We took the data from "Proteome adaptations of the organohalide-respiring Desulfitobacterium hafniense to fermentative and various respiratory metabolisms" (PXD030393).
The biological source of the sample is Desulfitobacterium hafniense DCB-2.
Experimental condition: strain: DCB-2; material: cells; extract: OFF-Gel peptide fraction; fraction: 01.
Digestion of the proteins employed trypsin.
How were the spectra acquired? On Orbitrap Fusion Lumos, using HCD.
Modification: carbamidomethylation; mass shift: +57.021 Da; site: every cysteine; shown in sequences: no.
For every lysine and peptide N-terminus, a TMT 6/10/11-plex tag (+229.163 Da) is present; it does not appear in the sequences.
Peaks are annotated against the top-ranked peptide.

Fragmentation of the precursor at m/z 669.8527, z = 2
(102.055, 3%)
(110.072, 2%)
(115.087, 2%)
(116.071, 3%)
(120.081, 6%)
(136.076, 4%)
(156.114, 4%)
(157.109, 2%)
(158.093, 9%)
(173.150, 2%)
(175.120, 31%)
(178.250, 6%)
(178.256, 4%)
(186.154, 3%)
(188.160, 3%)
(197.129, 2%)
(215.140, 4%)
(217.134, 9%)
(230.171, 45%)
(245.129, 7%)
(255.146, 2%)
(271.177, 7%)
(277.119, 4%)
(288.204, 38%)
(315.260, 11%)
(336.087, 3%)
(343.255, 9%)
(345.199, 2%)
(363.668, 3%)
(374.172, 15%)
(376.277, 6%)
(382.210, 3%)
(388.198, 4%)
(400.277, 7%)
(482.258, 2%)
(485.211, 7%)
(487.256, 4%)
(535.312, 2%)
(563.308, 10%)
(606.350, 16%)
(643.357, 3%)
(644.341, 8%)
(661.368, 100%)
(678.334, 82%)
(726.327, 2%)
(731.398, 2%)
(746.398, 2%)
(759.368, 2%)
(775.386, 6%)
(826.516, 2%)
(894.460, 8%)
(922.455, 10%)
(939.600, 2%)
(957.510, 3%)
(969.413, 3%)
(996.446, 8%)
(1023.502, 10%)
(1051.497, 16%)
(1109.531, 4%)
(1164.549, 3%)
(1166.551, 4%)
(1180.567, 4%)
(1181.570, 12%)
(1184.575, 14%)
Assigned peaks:
E immonium 102.055
F immonium 120.081
y1-H2O 157.109
y1-NH3 158.093
y1 175.120
int PF-CO 217.134
tag ion 230.171
int PF 245.129
y2-NH3 271.177
int FE 277.119
y2 288.204
a1 315.260
int GM(+31.99)D 336.087
b1 343.255
int PFE 374.172
b2 400.277
int PFEL 487.256
a3 535.312
b3 563.308
y5-H2O 643.357
y5-NH3 644.341
y5 661.368
b4 678.334
y6-NH3 759.368
b5 775.386
a6 894.460
b6 922.455
y8 996.446
a7 1023.502
b7 1051.497
Peptide matches:
1. LGM(+31.99)DPFELR (0.90)
Modified residues: dioxidation on M3; Chemical formula: C56[13C]4H96N13[15N]O18S; Precursor mass error: +4.2 ppm; Protein: Aldehyde oxidase and xanthine dehydrogenase molybdopterin binding (Dhaf_3146, B8G1B6); Location: 556-564; Species: Desulfitobacterium hafniense; Measured neutral mass: 1337.691 Da